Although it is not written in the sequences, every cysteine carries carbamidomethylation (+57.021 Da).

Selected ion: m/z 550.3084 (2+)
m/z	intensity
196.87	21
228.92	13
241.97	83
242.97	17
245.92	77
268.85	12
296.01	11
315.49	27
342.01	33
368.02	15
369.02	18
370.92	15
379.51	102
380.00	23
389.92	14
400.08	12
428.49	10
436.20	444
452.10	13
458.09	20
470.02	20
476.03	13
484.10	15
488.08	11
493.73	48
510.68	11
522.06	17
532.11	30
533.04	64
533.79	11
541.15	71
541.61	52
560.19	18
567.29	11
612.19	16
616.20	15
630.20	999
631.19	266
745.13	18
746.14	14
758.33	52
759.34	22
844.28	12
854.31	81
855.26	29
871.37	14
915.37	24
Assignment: LDIKPGTEAR
ID confidence: 0.99
Mods: none
Molecular formula: C47H82N14O16
Error: -1.0 ppm
Matched intensity: 79%
Bonds covered: 6 of 9
Stretches of unproven order: G6-E8, A9-R10
Annotation: 245.92 y(2) | 533.04 y(5) | 630.20 y(6) | 315.49 y(6)^2 | 758.33 y(7) | 379.51 y(7)^2 | 436.20 y(8)^2 | 493.73 y(9)^2 | 342.01 b(3) | 854.31 b(8) | 541.15 precursor-H2O^2 | 631.19 y(6) 13C | 759.34 y(7) 13C | 855.26 b(8) 13C

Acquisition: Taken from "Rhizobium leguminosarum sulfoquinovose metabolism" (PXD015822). Taxon: Rhizobium cf. leguminosarum. Conditions of this sample: material: whole cell lysate; treatment: sulfoquinovose. Enzymatic digestion was performed using trypsin. Instrument: LTQ Orbitrap Elite; fragmentation: CID. Low-resolution MS/MS; allow 0.5 m/z on fragment masses.